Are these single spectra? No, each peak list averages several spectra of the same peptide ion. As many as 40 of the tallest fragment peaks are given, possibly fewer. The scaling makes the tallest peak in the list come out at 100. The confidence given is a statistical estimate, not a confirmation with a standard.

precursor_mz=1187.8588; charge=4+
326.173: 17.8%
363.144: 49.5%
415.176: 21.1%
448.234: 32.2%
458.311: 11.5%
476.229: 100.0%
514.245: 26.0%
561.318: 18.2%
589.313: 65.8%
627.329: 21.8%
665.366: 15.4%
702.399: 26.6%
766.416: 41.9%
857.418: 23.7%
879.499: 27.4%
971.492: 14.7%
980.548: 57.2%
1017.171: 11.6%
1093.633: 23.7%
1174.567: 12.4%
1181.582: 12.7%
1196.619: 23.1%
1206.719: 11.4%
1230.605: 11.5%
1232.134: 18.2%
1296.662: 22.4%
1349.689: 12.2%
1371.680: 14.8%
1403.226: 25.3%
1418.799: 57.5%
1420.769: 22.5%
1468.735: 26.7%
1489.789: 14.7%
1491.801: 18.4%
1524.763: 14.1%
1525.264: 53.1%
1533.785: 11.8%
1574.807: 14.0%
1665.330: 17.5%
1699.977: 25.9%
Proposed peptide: Q(pyro)HN(deam)LIIFADEIYDKILYDDAEHHSIAPLAPDLLTITFNGLSK
Estimated confidence: 60%
Could also be: none
Peak annotations: 665.366 y6; 766.416 y7 +T; 879.499 y8 +I; 980.548 y9 +T; 1093.633 y10 +L; 1206.719 y11 +L; 1418.799 y13 +PD; 1699.977 y16 +PLA; 1017.171 b26(3+); 1181.582 b31(3+); 326.173 PDL internal

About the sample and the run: The sample originates from Escherichia coli. Which fragmentation method? HCD.